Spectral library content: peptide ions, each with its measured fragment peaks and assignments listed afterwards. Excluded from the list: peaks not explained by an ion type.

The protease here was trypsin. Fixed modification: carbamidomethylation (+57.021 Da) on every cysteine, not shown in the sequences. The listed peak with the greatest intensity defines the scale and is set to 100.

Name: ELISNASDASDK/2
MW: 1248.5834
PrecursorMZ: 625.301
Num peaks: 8
535.24 6 y5
622.27 28 y6
675.29 3 y7-H2O
693.31 14 y7
807.35 13 y8
894.38 100 y9
990.44 5 y10-NH3
1007.47 33 y10
Confidence: almost certain